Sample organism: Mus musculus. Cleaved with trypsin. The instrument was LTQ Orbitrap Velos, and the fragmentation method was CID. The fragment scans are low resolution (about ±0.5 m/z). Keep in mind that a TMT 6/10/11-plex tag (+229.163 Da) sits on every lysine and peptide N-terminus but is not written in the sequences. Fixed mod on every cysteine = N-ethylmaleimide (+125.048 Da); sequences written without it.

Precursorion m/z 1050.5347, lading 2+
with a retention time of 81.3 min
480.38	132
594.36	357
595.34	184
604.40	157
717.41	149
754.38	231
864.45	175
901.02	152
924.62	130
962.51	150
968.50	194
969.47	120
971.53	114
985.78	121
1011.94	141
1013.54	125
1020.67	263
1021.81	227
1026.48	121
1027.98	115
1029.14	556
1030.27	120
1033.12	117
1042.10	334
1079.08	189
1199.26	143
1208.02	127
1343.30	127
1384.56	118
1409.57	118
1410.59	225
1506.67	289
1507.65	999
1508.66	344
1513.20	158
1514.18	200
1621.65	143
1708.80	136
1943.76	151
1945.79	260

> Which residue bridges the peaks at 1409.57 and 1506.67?
The gap equals 97.10 and corresponds to proline (P), which has a residue mass of 97.05.

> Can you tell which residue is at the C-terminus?
K, lysine.

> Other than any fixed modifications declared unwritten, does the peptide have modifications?
No, none.

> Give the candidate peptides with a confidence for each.
YSNPPSMTEFLCK - 98%

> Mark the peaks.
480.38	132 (b2+)
594.36	357 (b3+)
595.34	184 (b3+ M+1)
604.40	157 (y2+)
717.41	149 (y3+)
754.38	231 (y10++)
864.45	175 (y4+)
901.02	152 (?)
924.62	130 (?)
962.51	150 (?)
968.50	194 (?)
969.47	120 (?)
971.53	114 (?)
985.78	121 (?)
1011.94	141 (?)
1013.54	125 (?)
1020.67	263 (?)
1021.81	227 (?)
1026.48	121 (?)
1027.98	115 (?)
1029.14	556 (?)
1030.27	120 (?)
1033.12	117 (?)
1042.10	334 (?)
1079.08	189 (?)
1199.26	143 (?)
1208.02	127 (?)
1343.30	127 (?)
1384.56	118 (?)
1409.57	118 (y9+)
1410.59	225 (?)
1506.67	289 (y10+)
1507.65	999 (?)
1508.66	344 (?)
1513.20	158 (?)
1514.18	200 (?)
1621.65	143 (?)
1708.80	136 (?)
1943.76	151 (?)
1945.79	260 (?)

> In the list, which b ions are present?
b2 and b3.